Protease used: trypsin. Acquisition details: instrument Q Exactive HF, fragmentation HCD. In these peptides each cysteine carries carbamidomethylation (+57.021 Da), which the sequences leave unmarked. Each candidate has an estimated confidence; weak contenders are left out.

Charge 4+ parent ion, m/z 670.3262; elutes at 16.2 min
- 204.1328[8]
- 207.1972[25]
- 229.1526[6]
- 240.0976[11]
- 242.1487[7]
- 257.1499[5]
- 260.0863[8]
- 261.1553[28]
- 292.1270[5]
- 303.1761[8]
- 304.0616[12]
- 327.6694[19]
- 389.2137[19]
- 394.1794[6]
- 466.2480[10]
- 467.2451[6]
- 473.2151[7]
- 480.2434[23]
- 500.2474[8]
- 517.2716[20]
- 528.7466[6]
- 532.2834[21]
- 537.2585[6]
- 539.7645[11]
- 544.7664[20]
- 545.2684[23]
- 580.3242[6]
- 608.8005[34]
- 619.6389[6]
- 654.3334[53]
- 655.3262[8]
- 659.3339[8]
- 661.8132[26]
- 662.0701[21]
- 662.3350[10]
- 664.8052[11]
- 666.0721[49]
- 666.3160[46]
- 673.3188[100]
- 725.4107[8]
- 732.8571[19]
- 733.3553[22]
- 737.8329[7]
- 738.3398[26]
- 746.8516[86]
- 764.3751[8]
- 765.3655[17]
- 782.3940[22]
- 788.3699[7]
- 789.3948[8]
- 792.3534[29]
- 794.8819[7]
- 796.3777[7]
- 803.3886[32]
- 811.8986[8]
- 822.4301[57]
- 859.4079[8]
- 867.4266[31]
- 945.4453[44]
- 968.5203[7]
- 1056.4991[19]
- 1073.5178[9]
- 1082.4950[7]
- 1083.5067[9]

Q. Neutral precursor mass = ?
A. 2677.276 Da, found by subtracting 1.00728 from the m/z and multiplying the difference by 4.

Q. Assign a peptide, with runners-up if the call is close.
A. RFYLAGNHEQEFLQYQHQQGGK
P(correct): 99%

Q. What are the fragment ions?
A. 673.3188 (b11++), 746.8516 (b12++), 822.4301 (b7), 654.3334 (y6), 666.0721 (precursor-NH3++++), 945.4453 (y8), 608.8005 (b10++), 803.3886 (b13++), 867.4266 (b14++), 261.1553 (y3), 738.3398 (b12-NH3++), 545.2684 (b9++ isotope), 480.2434 (b8++), 782.3940 (y7), 544.7664 (b9++), 517.2716 (y5), 327.6694 (y6++), 389.2137 (y4), 1056.4991 (y9-NH3), 765.3655 (y7-NH3), 664.8052 (b11-NH3++), 1073.5178 (y9), 204.1328 (y2), 500.2474 (y5-NH3), 794.8819 (b13-NH3++), 737.8329 (b12-H2O++), 242.1487 (internal-LQ), 619.6389 (y15+++), 467.2451 (b3), 580.3242 (b4), 528.7466 (y9-NH3++), 537.2585 (y9++), 292.1270 (internal-QY)

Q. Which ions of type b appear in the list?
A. b3, b4, b7, b8, b9, b10, b11, b12, b13 and b14.

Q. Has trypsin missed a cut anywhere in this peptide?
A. n = 1; after R1.

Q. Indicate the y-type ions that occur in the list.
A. y2, y3, y4, y5, y6, y7, y8, y9 and y15.